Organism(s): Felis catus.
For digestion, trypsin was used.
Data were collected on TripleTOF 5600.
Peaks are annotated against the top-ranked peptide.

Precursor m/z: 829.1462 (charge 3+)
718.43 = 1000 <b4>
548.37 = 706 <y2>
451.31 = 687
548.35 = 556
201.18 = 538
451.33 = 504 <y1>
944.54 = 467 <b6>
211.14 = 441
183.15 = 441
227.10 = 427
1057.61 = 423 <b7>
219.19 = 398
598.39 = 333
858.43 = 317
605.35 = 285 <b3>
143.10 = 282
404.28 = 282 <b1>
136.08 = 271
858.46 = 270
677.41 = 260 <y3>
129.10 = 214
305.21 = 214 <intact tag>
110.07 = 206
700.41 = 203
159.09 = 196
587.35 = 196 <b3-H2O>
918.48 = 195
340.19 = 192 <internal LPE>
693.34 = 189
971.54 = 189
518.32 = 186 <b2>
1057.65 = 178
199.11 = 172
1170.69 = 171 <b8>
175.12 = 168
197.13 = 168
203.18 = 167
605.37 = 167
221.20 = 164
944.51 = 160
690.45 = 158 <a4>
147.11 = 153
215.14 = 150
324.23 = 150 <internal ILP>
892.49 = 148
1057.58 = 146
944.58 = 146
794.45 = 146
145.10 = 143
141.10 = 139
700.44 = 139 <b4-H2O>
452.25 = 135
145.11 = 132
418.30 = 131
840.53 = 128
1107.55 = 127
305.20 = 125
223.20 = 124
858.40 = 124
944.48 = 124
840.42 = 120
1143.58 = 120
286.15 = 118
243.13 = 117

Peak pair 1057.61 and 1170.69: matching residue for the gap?
The residue matching the gap of 113.08 is leucine or isoleucine (L/I), residue mass 113.08.

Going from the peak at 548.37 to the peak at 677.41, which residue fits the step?
The gap amounts to 129.04; the matching residue is glutamate (E) at residue mass 129.04.

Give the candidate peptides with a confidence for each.
1. (+304.21)-VNSLPEILPILNSNEPK(+304.21), 99%